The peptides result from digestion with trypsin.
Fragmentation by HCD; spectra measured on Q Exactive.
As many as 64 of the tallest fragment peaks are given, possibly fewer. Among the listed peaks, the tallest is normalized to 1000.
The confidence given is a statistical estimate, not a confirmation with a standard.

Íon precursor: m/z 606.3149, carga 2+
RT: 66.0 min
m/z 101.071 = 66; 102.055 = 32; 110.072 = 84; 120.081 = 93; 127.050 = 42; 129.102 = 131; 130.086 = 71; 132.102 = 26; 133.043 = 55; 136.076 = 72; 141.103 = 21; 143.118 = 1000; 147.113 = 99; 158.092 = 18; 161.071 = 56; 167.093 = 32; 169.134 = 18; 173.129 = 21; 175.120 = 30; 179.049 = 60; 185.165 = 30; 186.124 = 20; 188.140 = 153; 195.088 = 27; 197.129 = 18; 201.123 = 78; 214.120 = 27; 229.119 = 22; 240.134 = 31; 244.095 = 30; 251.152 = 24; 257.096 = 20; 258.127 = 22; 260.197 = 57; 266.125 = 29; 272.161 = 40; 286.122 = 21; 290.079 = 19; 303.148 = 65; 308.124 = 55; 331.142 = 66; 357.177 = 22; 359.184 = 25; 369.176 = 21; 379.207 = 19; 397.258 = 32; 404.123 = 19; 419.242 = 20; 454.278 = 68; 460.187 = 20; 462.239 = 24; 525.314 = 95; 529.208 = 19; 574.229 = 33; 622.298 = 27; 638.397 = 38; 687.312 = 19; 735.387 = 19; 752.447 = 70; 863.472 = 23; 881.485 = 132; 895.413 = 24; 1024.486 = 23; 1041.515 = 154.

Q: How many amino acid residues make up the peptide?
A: 10 residues long.

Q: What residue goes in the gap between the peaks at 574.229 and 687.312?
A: Subtraction gives 113.083, which matches the residue mass of leucine or isoleucine (L/I) (113.084).

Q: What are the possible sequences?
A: [+57.0215]-LC[+57.0215]ENIAGHLK, probability 85%

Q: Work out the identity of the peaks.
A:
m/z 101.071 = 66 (unassigned); 102.055 = 32 (imm. E); 110.072 = 84 (imm. H); 120.081 = 93 (unassigned); 127.050 = 42 (unassigned); 129.102 = 131 (y1-H2O); 130.086 = 71 (y1-NH3); 132.102 = 26 (unassigned); 133.043 = 55 (imm. C(cam)); 136.076 = 72 (unassigned); 141.103 = 21 (unassigned); 143.118 = 1000 (a1); 147.113 = 99 (y1); 158.092 = 18 (unassigned); 161.071 = 56 (unassigned); 167.093 = 32 (internal GH-CO); 169.134 = 18 (unassigned); 173.129 = 21 (unassigned); 175.120 = 30 (unassigned); 179.049 = 60 (unassigned); 185.165 = 30 (unassigned); 186.124 = 20 (unassigned); 188.140 = 153 (unassigned); 195.088 = 27 (internal GH); 197.129 = 18 (unassigned); 201.123 = 78 (unassigned); 214.120 = 27 (unassigned); 229.119 = 22 (unassigned); 240.134 = 31 (unassigned); 244.095 = 30 (internal EN); 251.152 = 24 (internal HL); 257.096 = 20 (unassigned); 258.127 = 22 (unassigned); 260.197 = 57 (y2); 266.125 = 29 (internal AGH); 272.161 = 40 (unassigned); 286.122 = 21 (unassigned); 290.079 = 19 (internal C[+57.0215]E); 303.148 = 65 (a2); 308.124 = 55 (unassigned); 331.142 = 66 (b2); 357.177 = 22 (internal ENI); 359.184 = 25 (unassigned); 369.176 = 21 (unassigned); 379.207 = 19 (internal IAGH); 397.258 = 32 (y3); 404.123 = 19 (internal C[+57.0215]EN); 419.242 = 20 (unassigned); 454.278 = 68 (y4); 460.187 = 20 (b3); 462.239 = 24 (unassigned); 525.314 = 95 (y5); 529.208 = 19 (unassigned); 574.229 = 33 (b4); 622.298 = 27 (unassigned); 638.397 = 38 (y6); 687.312 = 19 (b5); 735.387 = 19 (unassigned); 752.447 = 70 (y7); 863.472 = 23 (y8-H2O); 881.485 = 132 (y8); 895.413 = 24 (unassigned); 1024.486 = 23 (y9-NH3); 1041.515 = 154 (y9).

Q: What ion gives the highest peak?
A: mz=143.118; ion=a1; description=the first residue (L), charge 1+, minus CO

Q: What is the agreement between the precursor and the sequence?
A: The theoretical m/z is 606.3137, which gives an error of +2.0 ppm.

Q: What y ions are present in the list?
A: y1, y2, y3, y4, y5, y6, y7, y8 and y9.

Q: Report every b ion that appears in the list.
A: b2, b3, b4 and b5.